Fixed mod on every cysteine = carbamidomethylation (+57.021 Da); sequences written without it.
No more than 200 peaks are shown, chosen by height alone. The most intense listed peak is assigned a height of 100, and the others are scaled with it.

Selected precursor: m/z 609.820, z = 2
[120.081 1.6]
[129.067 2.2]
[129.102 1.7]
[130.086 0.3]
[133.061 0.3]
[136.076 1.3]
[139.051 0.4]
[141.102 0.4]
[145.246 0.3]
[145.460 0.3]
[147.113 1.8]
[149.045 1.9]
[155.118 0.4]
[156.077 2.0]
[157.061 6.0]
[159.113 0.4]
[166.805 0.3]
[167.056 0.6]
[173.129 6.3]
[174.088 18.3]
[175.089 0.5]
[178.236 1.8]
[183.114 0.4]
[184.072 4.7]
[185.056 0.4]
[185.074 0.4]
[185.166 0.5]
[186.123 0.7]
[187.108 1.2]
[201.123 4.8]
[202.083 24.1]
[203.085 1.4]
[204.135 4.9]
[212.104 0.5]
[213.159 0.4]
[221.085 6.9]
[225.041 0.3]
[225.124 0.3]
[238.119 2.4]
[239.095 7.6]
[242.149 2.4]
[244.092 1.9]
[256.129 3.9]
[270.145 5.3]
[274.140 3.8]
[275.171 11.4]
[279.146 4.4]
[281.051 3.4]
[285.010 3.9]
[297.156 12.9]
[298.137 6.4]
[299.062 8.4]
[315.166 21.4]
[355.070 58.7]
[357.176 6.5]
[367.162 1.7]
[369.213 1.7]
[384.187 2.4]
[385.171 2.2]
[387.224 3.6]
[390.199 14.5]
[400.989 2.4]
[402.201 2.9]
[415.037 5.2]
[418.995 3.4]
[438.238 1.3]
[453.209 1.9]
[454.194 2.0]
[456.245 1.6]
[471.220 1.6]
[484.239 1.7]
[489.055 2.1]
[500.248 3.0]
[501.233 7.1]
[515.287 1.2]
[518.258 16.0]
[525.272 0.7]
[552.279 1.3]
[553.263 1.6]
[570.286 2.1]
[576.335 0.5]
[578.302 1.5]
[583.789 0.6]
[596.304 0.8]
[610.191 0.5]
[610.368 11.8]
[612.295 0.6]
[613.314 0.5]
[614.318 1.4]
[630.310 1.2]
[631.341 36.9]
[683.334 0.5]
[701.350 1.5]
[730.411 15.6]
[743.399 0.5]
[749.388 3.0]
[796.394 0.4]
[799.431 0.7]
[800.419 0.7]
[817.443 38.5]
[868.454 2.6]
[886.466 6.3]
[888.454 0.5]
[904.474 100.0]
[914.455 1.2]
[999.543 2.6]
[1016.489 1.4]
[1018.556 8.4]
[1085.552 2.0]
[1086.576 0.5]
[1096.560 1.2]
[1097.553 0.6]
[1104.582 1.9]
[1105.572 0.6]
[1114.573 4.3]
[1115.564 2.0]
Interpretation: NSLSSVLQDAGK
ID confidence: 0.99
Modified residues: none
Elemental formula: C50H87N15O20
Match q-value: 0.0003
Source protein: Transmembrane protein 214 (LOC113502830, A0A7E5WJ62)
Species: Trichoplusia ni
Residues the ladder does not order: none
Interpreted peaks:
* 904.47 = y9
* 817.44 = y8
* 631.34 = y6
* 202.08 = b2
* 315.17 = b3
* 174.09 = a2
* 518.26 = y5
* 730.41 = y7
* 390.20 = y4
* 297.16 = b3-H2O
* 275.17 = y3
* 501.23 = y5-NH3
* 357.18 = int. LQD
* 298.14 = b3-NH3
* 173.13 = int. SL-CO
* 886.47 = y9-H2O
* 204.14 = y2
* 201.12 = int. SL
* 184.07 = b2-H2O
* 256.13 = int. SSV-H2O
* 274.14 = int. SSV
* 387.22 = int. LSSV
* 500.25 = y5-H2O
* 402.20 = b4
* 999.54 = y10-H2O
* 384.19 = b4-H2O
* 242.15 = int. LQ
* 129.07 = int. AG
* 385.17 = b4-NH3
* 570.29 = b6-H2O
* 1104.58 = y11
* 244.09 = int. QD
* 147.11 = y1
* 129.10 = y1-H2O
* 471.22 = b5-H2O
* 456.25 = int. VLQD
* 614.32 = y6-NH3
* 203.09 = b2 isotope
* 187.11 = y2-NH3
* 799.43 = y8-H2O
* 186.12 = y2-H2O
* 800.42 = y8-NH3
* 175.09 = a2 isotope
* 1086.58 = y11-H2O
* 185.17 = int. VL-CO
* 185.07 = b2-H2O isotope
* 185.06 = b2-NH3
* 183.11 = int. SL-H2O
* 213.16 = int. VL
* 130.09 = y1-NH3

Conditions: Species listed for the study: Spodoptera frugiperda and Trichoplusia ni. Sample conditions: strain: High Five; material: cells; extract: tryptic peptides, high pH reversed-phase prefractionated; method: MaxQuant Andromeda peak list, HCD FTMS. Cleaved with trypsin. Fragment m/z values are singly charged equivalents where a charge could be assigned, and as recorded otherwise.